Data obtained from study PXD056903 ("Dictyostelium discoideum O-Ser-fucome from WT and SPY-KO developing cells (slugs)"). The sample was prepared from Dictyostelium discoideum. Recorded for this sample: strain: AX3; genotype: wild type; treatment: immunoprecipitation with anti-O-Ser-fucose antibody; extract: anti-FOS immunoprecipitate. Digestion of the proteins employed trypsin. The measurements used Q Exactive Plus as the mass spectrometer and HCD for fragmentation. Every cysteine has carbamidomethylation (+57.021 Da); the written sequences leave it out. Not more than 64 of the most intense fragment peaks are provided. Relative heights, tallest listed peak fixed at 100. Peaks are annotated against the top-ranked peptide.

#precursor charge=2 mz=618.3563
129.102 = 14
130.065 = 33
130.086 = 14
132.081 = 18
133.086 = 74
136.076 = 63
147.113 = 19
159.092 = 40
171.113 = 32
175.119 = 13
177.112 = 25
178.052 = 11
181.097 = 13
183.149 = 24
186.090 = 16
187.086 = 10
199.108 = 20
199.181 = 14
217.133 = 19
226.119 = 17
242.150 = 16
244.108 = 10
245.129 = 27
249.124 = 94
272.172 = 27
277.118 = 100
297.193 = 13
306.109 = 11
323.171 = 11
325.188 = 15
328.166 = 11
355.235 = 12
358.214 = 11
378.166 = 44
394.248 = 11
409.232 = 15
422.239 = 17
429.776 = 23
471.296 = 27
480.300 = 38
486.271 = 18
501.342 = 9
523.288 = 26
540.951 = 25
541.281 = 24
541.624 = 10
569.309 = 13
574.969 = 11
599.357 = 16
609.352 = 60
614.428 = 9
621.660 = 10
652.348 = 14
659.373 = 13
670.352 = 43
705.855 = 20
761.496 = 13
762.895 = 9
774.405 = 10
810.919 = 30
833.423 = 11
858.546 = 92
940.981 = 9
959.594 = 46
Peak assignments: 129.102 y1-H2O; 130.086 y1-NH3; 147.113 y1; 249.124 a2; 277.118 b2; 355.235 internal-IQL; 358.214 internal-PFI; 378.166 b3; 429.776 y7²⁺; 471.296 y8-H2O²⁺; 480.300 y8²⁺; 486.271 internal-PFIQ; 501.342 y4; 599.357 internal-PFIQL; 609.352 precursor-H2O²⁺; 614.428 y5; 761.496 y6; 858.546 y7; 959.594 y8
Match: FETPFIQLIK, 99%
PTMs: none | Precursor mass error: +1.5 ppm | Share of listed intensity explained: 42% | Organism: Dictyostelium discoideum